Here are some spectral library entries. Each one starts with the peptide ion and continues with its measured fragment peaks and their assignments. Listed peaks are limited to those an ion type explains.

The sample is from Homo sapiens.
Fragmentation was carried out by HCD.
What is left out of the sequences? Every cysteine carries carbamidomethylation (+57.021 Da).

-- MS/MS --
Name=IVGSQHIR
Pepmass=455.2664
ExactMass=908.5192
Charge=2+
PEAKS
697.372=100 (y6)
185.165=37 (a2)
796.440=21 (y7)
398.724=14 (y7^2+)
349.190=10 (y6^2+)
175.119=9 (y1)
213.159=8 (b2)
339.202=6 (b4-H2O)
640.352=6 (y5)
680.348=6 (y6-NH3)
425.260=6 (y3)
110.071=4 (imm(H))
288.202=4 (y2)
679.361=3 (y6-H2O)
553.321=3 (y4)
320.679=2 (y5^2+)
410.177=2 (internal GSQH)
389.719=2 (y7-H2O^2+)
408.233=2 (y3-NH3)
340.185=2 (y6-H2O^2+)
311.672=1 (b6^2+)
622.333=1 (b6)
779.422=1 (y7-NH3)
P(correct): 0.99

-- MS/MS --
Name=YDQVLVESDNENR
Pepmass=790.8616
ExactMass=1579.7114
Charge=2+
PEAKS
1075.500=100 (y9)
962.416=93 (y8)
101.071=87 (imm(Q))
863.346=82 (y7)
407.155=81 (b3)
136.075=53 (imm(Y))
734.306=42 (y6)
175.119=39 (y1)
532.248=33 (y4)
279.097=29 (b2)
244.092=27 (internal DQ)
1174.566=23 (y10)
289.162=20 (y2)
229.118=18 (internal VE)
506.223=17 (b4)
343.160=16 (internal DQV)
200.139=15 (internal QV-CO)
228.133=15 (internal QV)
478.228=14 (a4)
199.071=14 (internal ES-H2O)
217.081=13 (internal ES)
213.159=12 (internal VL)
201.123=12 (internal VE-CO)
456.244=12 (internal DQVL)
251.102=11 (a2)
102.055=11 (imm(E))
647.278=10 (y5)
185.164=7 (internal VL-CO)
845.330=6 (y7-H2O)
158.092=6 (y1-NH3)
P(correct): 0.99